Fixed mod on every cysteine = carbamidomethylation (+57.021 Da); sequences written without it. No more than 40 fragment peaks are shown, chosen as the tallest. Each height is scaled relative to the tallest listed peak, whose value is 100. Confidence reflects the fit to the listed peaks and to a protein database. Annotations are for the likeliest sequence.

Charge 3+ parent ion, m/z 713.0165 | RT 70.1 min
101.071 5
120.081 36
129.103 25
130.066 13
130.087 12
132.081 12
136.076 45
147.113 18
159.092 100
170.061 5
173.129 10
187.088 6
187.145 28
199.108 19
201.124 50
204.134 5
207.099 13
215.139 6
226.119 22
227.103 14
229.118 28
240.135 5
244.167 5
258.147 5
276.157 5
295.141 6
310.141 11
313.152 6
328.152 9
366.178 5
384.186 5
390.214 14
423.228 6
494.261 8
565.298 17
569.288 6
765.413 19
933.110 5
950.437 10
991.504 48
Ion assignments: {"y1 +K": 147.11, "y2 +E": 276.16, "y3 +F": 423.23, "y4 +A": 494.26, "y5 +A": 565.30, "y7 +TV": 765.41, "y9 +PE": 991.50, "b2 +DL": 229.12, "y1-H2O": 129.10, "y1-NH3": 130.09, "y2-H2O": 258.15, "y2-NH3 2+": 130.07, "a2": 201.12, "PE-CO internal": 199.11, "PQ internal": 226.12, "PE internal": 227.10, "PQS-H2O internal": 295.14, "PET-H2O internal": 310.14, "PQS internal": 313.15, "PET internal": 328.15, "PQSA internal": 384.19, "immonium Q": 101.07, "immonium F": 120.08, "immonium Y": 136.08, "immonium W": 159.09}
Top candidate: DLANPQSAYWPETVAAFEK 0.90
Monoisotopic mass: 2136.0164 Da | Matched intensity: 80% | Precursor neutral mass: 2136.028 Da

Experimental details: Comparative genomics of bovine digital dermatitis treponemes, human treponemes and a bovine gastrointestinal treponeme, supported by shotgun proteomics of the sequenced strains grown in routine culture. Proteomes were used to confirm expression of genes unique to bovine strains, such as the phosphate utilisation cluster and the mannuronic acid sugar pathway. Experimental condition: material: cell pellet. The protease used was trypsin. MS used: Q Exactive.